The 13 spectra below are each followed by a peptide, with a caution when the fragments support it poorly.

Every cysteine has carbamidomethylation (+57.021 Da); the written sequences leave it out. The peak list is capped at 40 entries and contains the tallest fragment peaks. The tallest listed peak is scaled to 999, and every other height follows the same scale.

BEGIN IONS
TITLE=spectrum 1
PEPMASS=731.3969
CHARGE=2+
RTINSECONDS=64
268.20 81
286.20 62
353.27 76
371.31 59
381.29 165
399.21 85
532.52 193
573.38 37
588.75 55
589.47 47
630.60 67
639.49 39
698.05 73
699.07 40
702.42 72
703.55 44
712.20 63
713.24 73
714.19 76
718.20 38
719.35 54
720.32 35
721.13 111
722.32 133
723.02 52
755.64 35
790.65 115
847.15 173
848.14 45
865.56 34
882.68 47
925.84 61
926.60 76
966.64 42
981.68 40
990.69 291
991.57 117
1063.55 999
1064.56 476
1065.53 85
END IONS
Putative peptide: LATLPTYEE[+14.0157]AIAR (0.75) or LATLPTYE[+14.0157]EAIAR (0.10) or other (0.15)
Peak labels (top candidate):
* 268.20 = b3-H2O
* 286.20 = b3
* 371.31 = a4
* 381.29 = b4-H2O
* 399.21 = b4
* 532.52 = y9++
* 573.38 = y5
* 639.49 = y11++
* 702.42 = y6
* 722.32 = p-H2O++
* 865.56 = y7
* 966.64 = y8
* 1063.55 = y9
* 1064.56 = y9 M+1

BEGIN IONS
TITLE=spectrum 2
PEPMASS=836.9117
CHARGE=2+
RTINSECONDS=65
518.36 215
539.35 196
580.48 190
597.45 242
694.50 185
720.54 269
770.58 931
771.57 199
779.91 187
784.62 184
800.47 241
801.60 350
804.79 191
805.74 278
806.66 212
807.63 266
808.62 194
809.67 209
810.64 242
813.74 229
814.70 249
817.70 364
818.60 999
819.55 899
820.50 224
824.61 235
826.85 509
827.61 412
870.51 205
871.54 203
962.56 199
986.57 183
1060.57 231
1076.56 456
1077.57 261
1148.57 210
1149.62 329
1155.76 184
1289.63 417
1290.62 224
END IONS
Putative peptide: NLGVNVNLENQEW[+15.9949]K (0.70) or other (0.30)
Peak labels:
* 580.48 = b6-NH3
* 597.45 = b6
* 694.50 = b7-NH3
* 720.54 = y5
* 779.91 = y13++
* 807.63 = b8-NH3
* 824.61 = b8
* 962.56 = y7
* 1076.56 = y8
* 1077.57 = y8 M+1
* 1289.63 = y10
* 1290.62 = y10 M+1

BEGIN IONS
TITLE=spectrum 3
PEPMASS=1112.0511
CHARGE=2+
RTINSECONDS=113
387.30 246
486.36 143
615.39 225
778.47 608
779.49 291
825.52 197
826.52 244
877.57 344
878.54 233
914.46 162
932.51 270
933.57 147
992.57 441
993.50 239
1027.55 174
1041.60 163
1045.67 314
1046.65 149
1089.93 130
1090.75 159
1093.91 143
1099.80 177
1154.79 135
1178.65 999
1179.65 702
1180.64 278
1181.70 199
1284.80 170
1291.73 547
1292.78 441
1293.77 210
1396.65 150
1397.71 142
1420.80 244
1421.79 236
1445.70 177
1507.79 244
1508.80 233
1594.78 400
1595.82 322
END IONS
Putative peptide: LDLDTASSQ[+0.9840]LADDVYEVVLR (0.98)
Peak labels:
* 387.30 = y3
* 486.36 = y4
* 615.39 = y5
* 778.47 = y6
* 779.49 = y6 M+1
* 877.57 = y7
* 878.54 = y7 M+1
* 914.46 = b9-H2O
* 932.51 = b9
* 933.57 = b9 M+1
* 992.57 = y8
* 993.50 = y8 M+1
* 1027.55 = b10-H2O
* 1045.67 = b10
* 1046.65 = b10 M+1
* 1178.65 = y10
* 1179.65 = y10 M+1
* 1291.73 = y11
* 1292.78 = y11 M+1
* 1420.80 = y12
* 1421.79 = y12 M+1
* 1445.70 = b14
* 1507.79 = y13
* 1508.80 = y13 M+1
* 1594.78 = y14
* 1595.82 = y14 M+1

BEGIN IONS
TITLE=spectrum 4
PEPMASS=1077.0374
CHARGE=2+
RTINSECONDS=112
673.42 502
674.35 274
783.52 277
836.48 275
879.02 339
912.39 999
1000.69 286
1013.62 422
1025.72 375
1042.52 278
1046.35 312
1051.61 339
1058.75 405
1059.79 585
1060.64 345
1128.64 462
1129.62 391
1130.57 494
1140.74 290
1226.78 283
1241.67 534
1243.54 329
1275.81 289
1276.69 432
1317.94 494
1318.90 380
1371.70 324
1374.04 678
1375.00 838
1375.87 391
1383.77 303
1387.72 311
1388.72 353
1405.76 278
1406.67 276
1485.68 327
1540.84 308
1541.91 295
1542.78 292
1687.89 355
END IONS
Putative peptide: unassigned

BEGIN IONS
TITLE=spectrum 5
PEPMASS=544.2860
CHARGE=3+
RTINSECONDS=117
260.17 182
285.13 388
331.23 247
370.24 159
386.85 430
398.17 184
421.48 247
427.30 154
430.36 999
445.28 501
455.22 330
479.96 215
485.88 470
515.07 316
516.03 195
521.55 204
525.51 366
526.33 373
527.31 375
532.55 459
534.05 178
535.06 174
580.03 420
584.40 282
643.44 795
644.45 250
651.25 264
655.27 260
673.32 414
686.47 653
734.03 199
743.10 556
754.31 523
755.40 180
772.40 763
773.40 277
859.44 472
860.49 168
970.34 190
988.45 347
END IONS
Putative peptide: E[+14.0157]SIEEAVSEVVNALK (0.55) or ESIE[+14.0157]EAVSEVVNALK (0.30) or other (0.15)
Peak labels (top candidate):
* 260.17 = y2
* 331.23 = y3
* 386.85 = y7++ or b7++
* 421.48 = y8-H2O++ or b8-H2O++
* 427.30 = y4-H2O
* 430.36 = b8++ or y8++
* 445.28 = y4
* 455.22 = b4-H2O
* 479.96 = y9++
* 485.88 = b9-H2O++
* 515.07 = y10++
* 526.33 = y5-H2O
* 580.03 = y11++
* 643.44 = y6
* 651.25 = b12++
* 655.27 = b6-H2O
* 673.32 = b6
* 686.47 = b13++
* 734.03 = b14-H2O++
* 743.10 = b14++
* 772.40 = b7 or y7
* 859.44 = b8 or y8
* 988.45 = b9

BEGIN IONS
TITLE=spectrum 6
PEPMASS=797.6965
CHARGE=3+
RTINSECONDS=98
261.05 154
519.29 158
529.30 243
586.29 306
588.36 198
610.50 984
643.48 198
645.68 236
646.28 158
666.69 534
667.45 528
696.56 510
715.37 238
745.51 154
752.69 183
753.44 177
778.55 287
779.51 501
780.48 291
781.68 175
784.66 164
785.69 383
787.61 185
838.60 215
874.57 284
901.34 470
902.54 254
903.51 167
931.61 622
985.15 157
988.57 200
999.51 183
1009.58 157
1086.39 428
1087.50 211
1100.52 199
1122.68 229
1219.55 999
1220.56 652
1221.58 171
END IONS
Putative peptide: GETQINDQLTGFGQWEYEFK as its M+1 isotope (0.85) or GETQINDQLTGFGQ[+0.9840]WEYEFK (0.05)
Peak labels (top candidate):
* 529.30 = b5
* 586.29 = y4
* 645.68 = y10++
* 696.56 = y11++
* 715.37 = y5
* 745.51 = b14++
* 752.69 = y12++
* 838.60 = b15++
* 874.57 = y14++
* 901.34 = y6
* 931.61 = y15++
* 999.51 = b9
* 1086.39 = y8
* 1087.50 = y8 M+1
* 1100.52 = b10
* 1122.68 = b19++

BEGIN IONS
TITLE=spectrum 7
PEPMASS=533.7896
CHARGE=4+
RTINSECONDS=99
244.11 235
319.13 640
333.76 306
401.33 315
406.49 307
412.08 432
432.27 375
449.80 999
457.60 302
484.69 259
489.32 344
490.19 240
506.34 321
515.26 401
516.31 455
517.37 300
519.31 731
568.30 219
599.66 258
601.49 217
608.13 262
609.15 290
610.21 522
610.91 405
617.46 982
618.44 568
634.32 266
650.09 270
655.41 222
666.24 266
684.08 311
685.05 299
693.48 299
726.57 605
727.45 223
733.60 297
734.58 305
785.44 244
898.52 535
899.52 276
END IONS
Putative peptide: ASAMASSARAAGADLVLAAASIR as its M+1 isotope (0.15) or FNGSNNLAM[+15.9949]GLKALVLAGLGR (0.10) or other (0.75)
Peak labels (top candidate):
* 432.27 = b5
* 457.60 = y9++
* 519.31 = b6
* 610.21 = b14++
* 650.09 = y14++
* 666.24 = b15++

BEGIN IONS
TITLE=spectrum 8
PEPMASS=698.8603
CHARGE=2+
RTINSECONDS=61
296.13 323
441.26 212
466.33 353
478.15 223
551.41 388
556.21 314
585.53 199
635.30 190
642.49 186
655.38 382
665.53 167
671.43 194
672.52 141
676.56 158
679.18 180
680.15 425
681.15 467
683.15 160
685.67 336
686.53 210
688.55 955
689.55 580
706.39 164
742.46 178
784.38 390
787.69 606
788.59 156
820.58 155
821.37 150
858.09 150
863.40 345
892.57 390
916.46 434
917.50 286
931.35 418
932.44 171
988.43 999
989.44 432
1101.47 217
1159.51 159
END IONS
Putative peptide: [+26.0157]-LGVLGFEVDHER (0.50) or other (0.50)
Peak labels:
* 296.13 = b3
* 441.26 = y3
* 466.33 = b5
* 551.41 = y9++
* 556.21 = y4
* 655.38 = y5
* 742.46 = b7
* 784.38 = y6
* 931.35 = y7
* 932.44 = y7 M+1
* 988.43 = y8
* 989.44 = y8 M+1
* 1101.47 = y9

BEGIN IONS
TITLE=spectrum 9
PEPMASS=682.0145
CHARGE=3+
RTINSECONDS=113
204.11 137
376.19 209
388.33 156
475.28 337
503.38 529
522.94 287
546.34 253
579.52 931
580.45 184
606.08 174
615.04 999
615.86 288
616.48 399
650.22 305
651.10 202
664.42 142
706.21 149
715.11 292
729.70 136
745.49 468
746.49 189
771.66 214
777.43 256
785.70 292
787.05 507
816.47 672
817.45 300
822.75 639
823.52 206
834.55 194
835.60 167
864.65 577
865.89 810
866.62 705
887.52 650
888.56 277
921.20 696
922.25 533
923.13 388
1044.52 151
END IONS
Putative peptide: [+42.0106]-FADVACAGPLLAAELDALGK (0.80) or other (0.20)
Peak labels:
* 204.11 = y2
* 376.19 = b3
* 388.33 = y4
* 475.28 = b4
* 503.38 = y5
* 522.94 = b10++
* 546.34 = b5
* 579.52 = b11++
* 606.08 = y12++ or b12-H2O++
* 615.04 = b12++
* 616.48 = y6
* 650.22 = b13++
* 706.21 = b14-H2O++ or b6
* 715.11 = b14++
* 745.49 = y7
* 746.49 = y7 M+1
* 771.66 = b15++
* 777.43 = b7
* 785.70 = y16++
* 816.47 = y8
* 817.45 = y8 M+1
* 834.55 = b8
* 864.65 = b17++
* 887.52 = y9
* 888.56 = y9 M+1
* 921.20 = b18++
* 1044.52 = b10

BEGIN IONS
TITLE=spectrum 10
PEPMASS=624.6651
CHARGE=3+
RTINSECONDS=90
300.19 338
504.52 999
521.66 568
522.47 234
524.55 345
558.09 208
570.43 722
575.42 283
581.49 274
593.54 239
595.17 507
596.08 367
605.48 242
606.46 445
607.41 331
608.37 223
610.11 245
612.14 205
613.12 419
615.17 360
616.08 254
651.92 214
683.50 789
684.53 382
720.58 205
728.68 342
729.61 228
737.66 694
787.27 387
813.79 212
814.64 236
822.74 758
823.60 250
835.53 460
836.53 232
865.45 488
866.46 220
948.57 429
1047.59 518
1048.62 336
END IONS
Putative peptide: [+42.0106]-ADAVLHDTPNILYFIK (0.35) or other (0.65)
Peak labels:
* 300.19 = b3
* 504.52 = y8++
* 570.43 = y4
* 595.17 = b11++
* 651.92 = b12++
* 683.50 = y5
* 684.53 = y5 M+1
* 737.66 = y12++
* 787.27 = y13++
* 813.79 = y14-H2O++
* 822.74 = y14++
* 865.45 = b8
* 866.46 = b8 M+1

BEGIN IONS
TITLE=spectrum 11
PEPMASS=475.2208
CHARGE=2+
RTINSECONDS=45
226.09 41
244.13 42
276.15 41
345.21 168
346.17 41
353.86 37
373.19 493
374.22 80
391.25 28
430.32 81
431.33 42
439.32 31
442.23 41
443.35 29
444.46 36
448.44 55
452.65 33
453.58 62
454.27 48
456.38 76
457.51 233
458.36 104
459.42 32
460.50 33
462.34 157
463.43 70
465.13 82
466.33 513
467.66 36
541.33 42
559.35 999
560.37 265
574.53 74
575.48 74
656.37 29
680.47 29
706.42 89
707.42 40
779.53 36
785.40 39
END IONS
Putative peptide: ENFPWEK (0.75) or other (0.25)
Peak labels:
* 226.09 = b2-H2O
* 244.13 = b2
* 276.15 = y2
* 353.86 = y5++
* 373.19 = b3-H2O
* 391.25 = b3
* 462.34 = y3
* 466.33 = p-H2O++
* 541.33 = y4-H2O
* 559.35 = y4
* 560.37 = y4 M+1
* 656.37 = b5-H2O
* 706.42 = y5
* 707.42 = y5 M+1
* 785.40 = b6-H2O

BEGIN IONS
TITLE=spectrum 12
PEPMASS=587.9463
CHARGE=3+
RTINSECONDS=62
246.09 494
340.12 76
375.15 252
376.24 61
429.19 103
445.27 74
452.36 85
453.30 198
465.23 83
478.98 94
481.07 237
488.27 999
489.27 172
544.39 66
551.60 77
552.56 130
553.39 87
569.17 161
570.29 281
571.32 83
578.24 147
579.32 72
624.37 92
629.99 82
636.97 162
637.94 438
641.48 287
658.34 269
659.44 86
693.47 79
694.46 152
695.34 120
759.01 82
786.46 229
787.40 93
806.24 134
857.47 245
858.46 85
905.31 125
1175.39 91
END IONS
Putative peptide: YDDAP[+15.9949]NNVAQAVIEAR (0.55) or other (0.45)
Peak labels:
* 246.09 = y2
* 375.15 = y3
* 376.24 = y3 M+1
* 429.19 = y8++
* 453.30 = b8++
* 465.23 = b4
* 478.98 = y9++
* 488.27 = y4
* 489.27 = y4 M+1
* 552.56 = b10++
* 570.29 = y5-NH3
* 571.32 = y5-NH3 M+1
* 578.24 = b5
* 637.94 = b12++
* 658.34 = y6
* 659.44 = y6 M+1
* 694.46 = b13++
* 759.01 = b14++
* 786.46 = y7
* 787.40 = y7 M+1
* 806.24 = b7
* 857.47 = y8
* 858.46 = y8 M+1
* 905.31 = b8
* 1175.39 = b11

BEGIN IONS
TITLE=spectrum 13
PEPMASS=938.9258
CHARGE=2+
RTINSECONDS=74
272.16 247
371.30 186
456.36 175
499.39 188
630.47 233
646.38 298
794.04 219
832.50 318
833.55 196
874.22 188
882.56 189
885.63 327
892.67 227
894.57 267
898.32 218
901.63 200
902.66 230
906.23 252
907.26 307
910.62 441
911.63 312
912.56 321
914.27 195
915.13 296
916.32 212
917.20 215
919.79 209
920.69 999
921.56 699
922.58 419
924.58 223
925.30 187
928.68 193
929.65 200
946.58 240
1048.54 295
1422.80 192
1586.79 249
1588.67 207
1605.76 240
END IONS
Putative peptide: LM[+31.9898]TEFNYNSVM[+15.9949]QVPR (0.85) or other (0.15)
Peak labels:
* 272.16 = y2
* 371.30 = y3
* 499.39 = y4
* 646.38 = y5
* 832.50 = y7
* 833.55 = y7 M+1
* 882.56 = y14++
* 946.58 = y8
* 1588.67 = b13-NH3
* 1605.76 = b13

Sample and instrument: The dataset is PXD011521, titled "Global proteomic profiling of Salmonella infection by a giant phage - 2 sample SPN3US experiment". Proteins were digested with trypsin. These spectra were measured on LTQ Orbitrap Velos. Fragments were measured at unit resolution, so match them within 0.5 m/z.